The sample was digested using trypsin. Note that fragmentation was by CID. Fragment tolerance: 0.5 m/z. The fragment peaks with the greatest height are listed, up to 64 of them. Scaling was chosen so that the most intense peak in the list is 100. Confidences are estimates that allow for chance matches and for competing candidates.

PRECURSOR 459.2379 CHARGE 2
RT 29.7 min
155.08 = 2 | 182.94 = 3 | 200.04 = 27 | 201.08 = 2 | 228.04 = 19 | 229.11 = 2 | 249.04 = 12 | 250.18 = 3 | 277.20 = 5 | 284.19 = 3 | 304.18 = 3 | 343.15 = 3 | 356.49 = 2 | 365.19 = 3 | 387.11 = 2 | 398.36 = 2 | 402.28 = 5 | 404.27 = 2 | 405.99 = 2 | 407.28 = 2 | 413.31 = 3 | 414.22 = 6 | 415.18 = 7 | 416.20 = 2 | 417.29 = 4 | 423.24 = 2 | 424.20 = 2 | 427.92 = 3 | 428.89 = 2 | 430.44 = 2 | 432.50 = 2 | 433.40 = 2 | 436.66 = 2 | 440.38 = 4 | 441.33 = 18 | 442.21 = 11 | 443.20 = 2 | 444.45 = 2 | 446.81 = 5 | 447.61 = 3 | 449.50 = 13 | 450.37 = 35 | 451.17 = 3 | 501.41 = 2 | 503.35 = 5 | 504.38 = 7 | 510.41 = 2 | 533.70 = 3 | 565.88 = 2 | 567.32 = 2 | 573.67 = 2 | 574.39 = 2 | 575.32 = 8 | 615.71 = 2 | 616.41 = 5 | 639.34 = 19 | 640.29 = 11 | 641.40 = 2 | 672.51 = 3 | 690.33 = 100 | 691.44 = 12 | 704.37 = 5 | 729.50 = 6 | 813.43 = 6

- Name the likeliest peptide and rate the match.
  NIDASLER
Confidence: 99%

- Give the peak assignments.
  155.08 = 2 unknown | 182.94 = 3 unknown | 200.04 = 27 a2 | 201.08 = 2 unknown | 228.04 = 19 b2 | 229.11 = 2 unknown | 249.04 = 12 unknown | 250.18 = 3 unknown | 277.20 = 5 unknown | 284.19 = 3 unknown | 304.18 = 3 y2 | 343.15 = 3 b3 | 356.49 = 2 unknown | 365.19 = 3 unknown | 387.11 = 2 unknown | 398.36 = 2 unknown | 402.28 = 5 unknown | 404.27 = 2 unknown | 405.99 = 2 unknown | 407.28 = 2 unknown | 413.31 = 3 unknown | 414.22 = 6 b4 | 415.18 = 7 unknown | 416.20 = 2 unknown | 417.29 = 4 y3 | 423.24 = 2 unknown | 424.20 = 2 unknown | 427.92 = 3 unknown | 428.89 = 2 unknown | 430.44 = 2 unknown | 432.50 = 2 unknown | 433.40 = 2 unknown | 436.66 = 2 unknown | 440.38 = 4 unknown | 441.33 = 18 unknown | 442.21 = 11 unknown | 443.20 = 2 unknown | 444.45 = 2 unknown | 446.81 = 5 unknown | 447.61 = 3 unknown | 449.50 = 13 unknown | 450.37 = 35 precursor-H2O++ | 451.17 = 3 unknown | 501.41 = 2 unknown | 503.35 = 5 unknown | 504.38 = 7 y4 | 510.41 = 2 unknown | 533.70 = 3 unknown | 565.88 = 2 unknown | 567.32 = 2 unknown | 573.67 = 2 unknown | 574.39 = 2 unknown | 575.32 = 8 y5 | 615.71 = 2 unknown | 616.41 = 5 unknown | 639.34 = 19 unknown | 640.29 = 11 unknown | 641.40 = 2 unknown | 672.51 = 3 unknown | 690.33 = 100 y6 | 691.44 = 12 y6 M+1 | 704.37 = 5 unknown | 729.50 = 6 unknown | 813.43 = 6 unknown

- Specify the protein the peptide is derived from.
  Sulfate permease, SulP family (SAMN02745229_03108, A0A1M6BAC1, Butyrivibrio fibrisolvens), residues 537 to 544.

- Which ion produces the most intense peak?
  m/z 690.33 is y6: the last 6 residues (DASLER), charge 1+.

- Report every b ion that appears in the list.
  b2, b3 and b4.

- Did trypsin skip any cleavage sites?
  The peptide contains none.